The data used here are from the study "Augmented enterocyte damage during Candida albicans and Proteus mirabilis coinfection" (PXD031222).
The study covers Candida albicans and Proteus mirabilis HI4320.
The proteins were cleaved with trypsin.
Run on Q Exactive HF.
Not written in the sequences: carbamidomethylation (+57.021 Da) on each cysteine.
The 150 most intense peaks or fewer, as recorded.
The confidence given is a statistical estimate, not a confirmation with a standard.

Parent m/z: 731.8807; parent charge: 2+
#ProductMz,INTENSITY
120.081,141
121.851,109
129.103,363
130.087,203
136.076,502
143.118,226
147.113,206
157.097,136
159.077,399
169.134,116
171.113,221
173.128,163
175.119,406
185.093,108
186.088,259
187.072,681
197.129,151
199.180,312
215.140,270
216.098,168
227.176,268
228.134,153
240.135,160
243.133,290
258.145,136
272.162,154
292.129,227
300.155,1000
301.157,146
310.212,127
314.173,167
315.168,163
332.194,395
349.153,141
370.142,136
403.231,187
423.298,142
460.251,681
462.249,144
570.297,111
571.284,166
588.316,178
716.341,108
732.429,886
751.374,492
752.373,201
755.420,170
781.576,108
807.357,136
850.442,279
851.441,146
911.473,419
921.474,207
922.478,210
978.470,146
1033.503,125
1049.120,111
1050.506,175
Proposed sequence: DAIIEAVYQGAGQK
Match probability: 99%
PTMs: none
Elemental formula: C64H103N17O22
Theoretical neutral mass: 1461.7464 Da
Mass error: +0.3 ppm
Matched intensity: 67%
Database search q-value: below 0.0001
Protein match: Dipeptide ABC transporter, substrate-binding protein (dppA, B4EZ87)
Residues: 320-333
Neutral mass: 1461.747 Da
Labelled peaks: 129.103 y(1)-H2O, 130.087 y(1)-NH3, 136.076 immonium Y, 143.118 internal AV-CO, 147.113 y(1), 159.077 a(2), 171.113 internal AV, 186.088 internal QG, 187.072 b(2), 199.180 internal II-CO, 215.140 internal IE-CO, 227.176 internal II, 243.133 internal IE, 258.145 y(2)-NH3, 272.162 a(3), 292.129 internal YQ, 300.155 b(3), 301.157 b(3) M+1, 314.173 internal IEA, 315.168 y(3)-NH3, 332.194 y(3), 349.153 internal YQG, 403.231 y(4), 460.251 y(5), 571.284 y(6)-NH3, 588.316 y(6), 751.374 y(7), 752.373 y(7) M+1, 850.442 y(8), 851.441 y(8) M+1, 921.474 y(9), 922.478 y(9) M+1, 1033.503 y(10)-NH3